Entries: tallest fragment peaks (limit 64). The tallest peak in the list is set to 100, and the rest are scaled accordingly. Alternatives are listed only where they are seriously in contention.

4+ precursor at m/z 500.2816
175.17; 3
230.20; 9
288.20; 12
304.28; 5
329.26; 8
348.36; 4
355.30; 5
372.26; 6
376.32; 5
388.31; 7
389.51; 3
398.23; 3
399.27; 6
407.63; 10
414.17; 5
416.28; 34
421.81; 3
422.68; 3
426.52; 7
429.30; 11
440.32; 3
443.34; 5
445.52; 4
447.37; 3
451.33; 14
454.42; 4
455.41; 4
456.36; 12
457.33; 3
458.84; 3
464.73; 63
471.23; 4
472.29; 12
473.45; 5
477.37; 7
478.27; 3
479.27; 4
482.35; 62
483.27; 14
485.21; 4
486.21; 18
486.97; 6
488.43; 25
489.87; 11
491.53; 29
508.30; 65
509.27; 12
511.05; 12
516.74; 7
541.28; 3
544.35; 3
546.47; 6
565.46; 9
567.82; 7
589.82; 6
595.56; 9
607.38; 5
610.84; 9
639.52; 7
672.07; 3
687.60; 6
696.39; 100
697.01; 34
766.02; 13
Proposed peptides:
* [+229.1629]-NIRHEVLEGNVGYLR (almost certain)
Chemical formula: C85[13C]4H145N26[15N]O25; Explained intensity: 42%; Bond coverage: 8 of 14; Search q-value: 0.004; Precursor neutral mass: 1997.097 Da; Stretches of unproven order: N1-V6, G9-N10
Labelled peaks:
696.39  b10++
508.30  y4+
464.73  b10+++
451.33  y3+
509.27  y4+ isotope
288.20  y2+
511.05  y9++
489.87  b6++
429.30  a2+
407.63  b8+++
610.84  b8++
607.38  y5+
454.42  y8++
175.17  y1+

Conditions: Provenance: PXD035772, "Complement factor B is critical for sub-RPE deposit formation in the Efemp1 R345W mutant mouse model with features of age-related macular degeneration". Organism of origin: Mus musculus. Cleavage enzyme: trypsin. Mass spectrometer: Orbitrap Fusion Lumos. Fragmentation method: CID. MS2 resolution: low (0.5 m/z tolerance).